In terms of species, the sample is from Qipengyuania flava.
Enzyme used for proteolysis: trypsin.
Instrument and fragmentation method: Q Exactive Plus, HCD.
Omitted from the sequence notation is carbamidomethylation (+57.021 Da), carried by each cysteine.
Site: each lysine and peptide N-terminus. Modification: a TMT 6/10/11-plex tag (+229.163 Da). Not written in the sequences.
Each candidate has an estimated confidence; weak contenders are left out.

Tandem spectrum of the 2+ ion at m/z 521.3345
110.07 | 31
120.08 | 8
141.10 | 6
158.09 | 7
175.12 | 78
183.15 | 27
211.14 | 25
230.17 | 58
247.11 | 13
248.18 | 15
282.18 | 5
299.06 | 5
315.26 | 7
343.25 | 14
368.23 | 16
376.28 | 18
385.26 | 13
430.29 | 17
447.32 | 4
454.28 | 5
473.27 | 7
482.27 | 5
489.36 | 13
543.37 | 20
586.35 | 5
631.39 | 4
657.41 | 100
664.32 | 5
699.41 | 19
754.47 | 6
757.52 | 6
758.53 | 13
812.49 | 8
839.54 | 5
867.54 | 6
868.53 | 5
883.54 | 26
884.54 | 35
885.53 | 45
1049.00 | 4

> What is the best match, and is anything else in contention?
LSLNPIR
Estimated probability: 99%

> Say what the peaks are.
158.09 = y1-NH3 | 175.12 = y1 | 183.15 = int(PI-CO) | 211.14 = int(PI) | 230.17 = whole tag | 315.26 = a1 | 343.25 = b1 | 368.23 = y3-NH3 | 385.26 = y3 | 430.29 = b2 | 482.27 = y4-NH3 | 543.37 = b3 | 657.41 = b4 | 699.41 = y6 | 754.47 = b5

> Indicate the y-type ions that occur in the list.
y1, y3 and y6.

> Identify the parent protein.
Site-2 protease family protein (D0Y83_14275, A0A222ET50), residues 44 to 50 (other genes whose proteins hold it: 1).

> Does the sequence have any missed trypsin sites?
Missed sites: 0.